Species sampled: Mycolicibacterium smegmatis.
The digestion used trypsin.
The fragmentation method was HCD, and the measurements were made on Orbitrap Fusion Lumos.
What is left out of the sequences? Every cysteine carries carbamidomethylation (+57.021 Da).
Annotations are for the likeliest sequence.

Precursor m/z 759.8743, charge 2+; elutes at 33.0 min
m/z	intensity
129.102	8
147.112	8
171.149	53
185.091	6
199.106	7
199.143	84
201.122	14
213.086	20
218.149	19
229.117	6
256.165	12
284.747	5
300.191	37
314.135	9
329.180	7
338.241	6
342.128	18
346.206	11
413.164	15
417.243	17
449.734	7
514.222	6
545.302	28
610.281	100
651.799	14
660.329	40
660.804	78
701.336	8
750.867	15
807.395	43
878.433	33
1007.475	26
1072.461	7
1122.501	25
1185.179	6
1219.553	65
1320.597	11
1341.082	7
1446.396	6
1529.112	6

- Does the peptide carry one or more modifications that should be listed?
  None to report.

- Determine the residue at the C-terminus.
  Residue: lysine (K).

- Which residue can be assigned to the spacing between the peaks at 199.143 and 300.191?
  The gap equals 101.048 and corresponds to threonine (T), which has a residue mass of 101.048.

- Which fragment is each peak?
  y1 +K at 147.112; y2 +A at 218.149; y3 +Q at 346.206; y4 +A at 417.243; y5 +Q at 545.302; y6 +D at 660.329; y7 +F at 807.395; y8 +A at 878.433; y9 +E at 1007.475; y10 +D at 1122.501; y11 +P at 1219.553; y11++ at 610.281; y12 +T at 1320.597; y12++ at 660.804; b2 +VV at 199.143; b3 +T at 300.191; y1-H2O at 129.102; y2-NH3 at 201.122; y3-NH3 at 329.180; y12-H2O++ at 651.799; y13-H2O++ at 701.336; a2 at 171.149; p-H2O++ at 750.867; PD-CO internal at 185.091; TP internal at 199.106; PD internal at 213.086; TPD internal at 314.135; PDE internal at 342.128; PDEA internal at 413.164

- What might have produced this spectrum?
  VVTPDEAFDQAQAK
Confidence in the match: 99%

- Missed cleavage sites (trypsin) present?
  No missed sites.